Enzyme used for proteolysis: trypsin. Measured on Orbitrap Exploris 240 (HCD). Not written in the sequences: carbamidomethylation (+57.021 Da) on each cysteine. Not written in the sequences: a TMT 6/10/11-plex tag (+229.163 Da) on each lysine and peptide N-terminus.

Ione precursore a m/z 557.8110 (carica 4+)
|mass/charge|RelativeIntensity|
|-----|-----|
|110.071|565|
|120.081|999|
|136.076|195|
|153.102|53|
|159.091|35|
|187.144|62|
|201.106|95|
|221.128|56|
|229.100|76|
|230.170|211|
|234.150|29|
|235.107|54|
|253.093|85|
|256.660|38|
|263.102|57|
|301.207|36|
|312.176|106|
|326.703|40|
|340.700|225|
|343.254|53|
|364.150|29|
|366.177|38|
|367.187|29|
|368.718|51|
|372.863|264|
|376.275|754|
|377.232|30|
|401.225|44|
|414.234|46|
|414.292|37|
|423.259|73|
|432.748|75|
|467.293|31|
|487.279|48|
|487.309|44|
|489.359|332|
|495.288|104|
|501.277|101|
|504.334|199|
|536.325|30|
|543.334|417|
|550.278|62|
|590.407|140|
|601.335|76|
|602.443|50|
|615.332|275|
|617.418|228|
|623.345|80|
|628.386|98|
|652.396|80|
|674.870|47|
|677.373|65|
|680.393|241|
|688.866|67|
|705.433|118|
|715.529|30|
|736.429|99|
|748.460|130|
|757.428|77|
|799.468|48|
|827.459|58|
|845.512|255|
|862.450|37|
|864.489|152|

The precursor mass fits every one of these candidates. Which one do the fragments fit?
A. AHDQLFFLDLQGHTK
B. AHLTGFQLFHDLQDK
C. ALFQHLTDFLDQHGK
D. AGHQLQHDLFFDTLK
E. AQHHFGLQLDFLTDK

Which one? D, AGHQLQHDLFFDTLK. Matched ions (b and y): 4 for A, 4 for B, 3 for C, 16 for D and 4 for E.

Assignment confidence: firm, 99%
Fragment matches: 110.07 (imm. H), 120.08 (imm. F), 230.17 (tag ion), 235.11 (internal FD-CO), 253.09 (internal HD), 263.10 (internal FD), 301.21 (b1), 312.18 (b4(2+)), 364.15 (internal FDT), 366.18 (internal HDL), 368.72 (b5(2+)), 372.86 (b8(3+)), 376.28 (y1), 432.75 (b6(2+)), 467.29 (a3), 489.36 (y2), 495.29 (b3), 501.28 (b7(2+)), 550.28 (b8-NH3(2+)), 590.41 (y3), 615.33 (b9(2+)), 623.35 (b4), 688.87 (b10(2+)), 705.43 (y4), 736.43 (b5), 864.49 (b6)